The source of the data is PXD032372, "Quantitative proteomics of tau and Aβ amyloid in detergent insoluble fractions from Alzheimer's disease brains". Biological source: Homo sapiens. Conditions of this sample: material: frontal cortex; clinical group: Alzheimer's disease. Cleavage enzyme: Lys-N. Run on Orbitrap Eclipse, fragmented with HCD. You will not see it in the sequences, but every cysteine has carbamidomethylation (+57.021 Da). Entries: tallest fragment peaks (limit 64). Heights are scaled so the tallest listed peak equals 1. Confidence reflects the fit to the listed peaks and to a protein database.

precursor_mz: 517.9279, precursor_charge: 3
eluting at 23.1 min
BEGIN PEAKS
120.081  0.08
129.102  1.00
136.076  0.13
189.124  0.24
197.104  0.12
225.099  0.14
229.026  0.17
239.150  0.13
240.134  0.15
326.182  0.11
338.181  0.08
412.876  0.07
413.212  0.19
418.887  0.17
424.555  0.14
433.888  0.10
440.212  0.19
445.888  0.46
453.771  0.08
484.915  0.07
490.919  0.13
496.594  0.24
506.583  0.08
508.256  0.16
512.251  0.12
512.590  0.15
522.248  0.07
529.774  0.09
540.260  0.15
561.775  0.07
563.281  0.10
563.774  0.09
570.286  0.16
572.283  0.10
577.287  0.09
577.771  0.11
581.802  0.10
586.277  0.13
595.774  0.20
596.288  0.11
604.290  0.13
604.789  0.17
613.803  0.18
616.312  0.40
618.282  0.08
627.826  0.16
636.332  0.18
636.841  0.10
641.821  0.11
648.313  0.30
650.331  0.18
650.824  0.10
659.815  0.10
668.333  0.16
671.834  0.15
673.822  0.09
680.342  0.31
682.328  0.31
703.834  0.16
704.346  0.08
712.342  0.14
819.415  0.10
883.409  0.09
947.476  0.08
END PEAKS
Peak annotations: y2 = 189.124, y3 = 326.182, y4 = 413.212, y11(2+) = 648.313, y12(2+) = 712.342, b9(2+) = 570.286, b10(2+) = 613.803, b11(2+) = 682.328, y11-64(2+) = 616.312, y12-64(2+) = 680.342, y12-17(2+) = 703.834, b2-18 = 239.150, b2-17 = 240.134, b2-18(2+) = 120.081, b9-17(2+) = 561.775, b11-17(2+) = 673.822, precursor-64(3+) = 496.594, precursor-17(3+) = 512.251, int SHL = 338.181, precursor-17(3+) iso1 = 512.590
Potential peptides:
  KQVEVRM(+15.99)HDSHLG (85%)
Modified residues: oxidation on M7
Formula: C64H106N22O21S
Calculated mass: 1550.7624 Da
Precursor mass error: -0.3 ppm
Backbone bonds with an ion: 5 of 12
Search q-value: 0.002
Species: Homo sapiens
Order taken from the database: V3-D9, L12-G13